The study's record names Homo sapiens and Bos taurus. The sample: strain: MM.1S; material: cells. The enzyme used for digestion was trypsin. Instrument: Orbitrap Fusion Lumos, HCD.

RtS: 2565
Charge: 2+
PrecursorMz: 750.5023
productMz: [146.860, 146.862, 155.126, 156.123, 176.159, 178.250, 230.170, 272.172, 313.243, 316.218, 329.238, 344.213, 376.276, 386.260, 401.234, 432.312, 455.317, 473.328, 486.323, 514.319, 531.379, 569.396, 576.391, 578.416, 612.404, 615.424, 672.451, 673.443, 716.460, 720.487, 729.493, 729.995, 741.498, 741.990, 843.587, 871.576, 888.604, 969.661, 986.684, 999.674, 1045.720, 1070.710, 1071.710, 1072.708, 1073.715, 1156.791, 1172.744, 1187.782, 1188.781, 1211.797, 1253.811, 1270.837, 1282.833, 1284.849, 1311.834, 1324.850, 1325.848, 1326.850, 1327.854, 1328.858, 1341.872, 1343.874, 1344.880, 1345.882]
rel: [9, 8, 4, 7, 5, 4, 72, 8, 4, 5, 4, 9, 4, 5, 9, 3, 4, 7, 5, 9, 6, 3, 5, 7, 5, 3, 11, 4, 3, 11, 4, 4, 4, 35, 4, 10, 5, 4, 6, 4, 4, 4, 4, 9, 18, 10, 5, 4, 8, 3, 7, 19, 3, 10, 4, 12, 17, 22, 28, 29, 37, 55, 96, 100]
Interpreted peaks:
m/z 272.17: y2 +PR
m/z 986.68: y4 +K(+229.16)K(+229.16)
m/z 1156.79: y6 +GI
m/z 344.21: b1 +(+229.16)-N
m/z 401.23: b2 +G
m/z 514.32: b3 +I
m/z 871.58: b4 +K(+229.16)
m/z 612.40: y3-NH3
m/z 969.66: y4-NH3
m/z 1211.80: b5-NH3
m/z 316.22: a1
m/z 486.32: a3
m/z 843.59: a4
m/z 741.50: prec-H2O^2+
m/z 741.99: prec-NH3^2+
m/z 230.17: intact tag
Interpretation: (+229.16)-NGIK(+229.16)K(+229.16)PR
Est. probability: 0.99
Close rivals: none found
Mods: a TMT 6/10/11-plex tag on the N-terminus, a TMT 6/10/11-plex tag on K4 and a TMT 6/10/11-plex tag on K5
Formula: C59[13C]12H125N16[15N]3O15
Bond coverage: 5 of 6
Order not shown by the fragments: P6-R7